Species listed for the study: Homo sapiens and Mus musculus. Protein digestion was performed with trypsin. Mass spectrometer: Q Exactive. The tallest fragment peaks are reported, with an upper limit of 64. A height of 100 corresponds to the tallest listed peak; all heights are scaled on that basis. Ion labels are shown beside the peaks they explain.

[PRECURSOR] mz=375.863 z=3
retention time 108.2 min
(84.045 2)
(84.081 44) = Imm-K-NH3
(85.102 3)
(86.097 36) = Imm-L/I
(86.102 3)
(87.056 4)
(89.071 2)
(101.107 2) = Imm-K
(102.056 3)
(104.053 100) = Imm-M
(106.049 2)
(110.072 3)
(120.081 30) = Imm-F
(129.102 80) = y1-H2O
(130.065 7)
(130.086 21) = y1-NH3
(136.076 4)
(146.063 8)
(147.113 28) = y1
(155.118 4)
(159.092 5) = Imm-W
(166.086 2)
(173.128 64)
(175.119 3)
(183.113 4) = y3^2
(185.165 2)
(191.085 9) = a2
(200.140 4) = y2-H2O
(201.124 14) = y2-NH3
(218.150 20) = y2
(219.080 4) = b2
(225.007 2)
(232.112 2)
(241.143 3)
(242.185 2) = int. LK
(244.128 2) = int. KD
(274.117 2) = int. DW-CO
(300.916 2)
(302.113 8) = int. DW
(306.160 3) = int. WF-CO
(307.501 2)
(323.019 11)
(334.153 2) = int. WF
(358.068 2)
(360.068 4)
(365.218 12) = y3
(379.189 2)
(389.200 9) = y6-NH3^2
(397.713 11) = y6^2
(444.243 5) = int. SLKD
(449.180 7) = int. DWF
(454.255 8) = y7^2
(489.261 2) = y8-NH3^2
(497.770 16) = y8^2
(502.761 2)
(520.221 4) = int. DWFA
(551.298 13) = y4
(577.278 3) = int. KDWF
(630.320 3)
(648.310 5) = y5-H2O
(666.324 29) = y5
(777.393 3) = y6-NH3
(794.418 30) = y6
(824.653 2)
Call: MSLKDWFAK
Assignment confidence: 0.99
Modified residues: none
Formula: C53H80N12O13S
Monoisotopic mass: 1124.5689 Da
Intensity explained: 79%
Bonds covered: 8 of 8
Order not fixed by the main ion series: none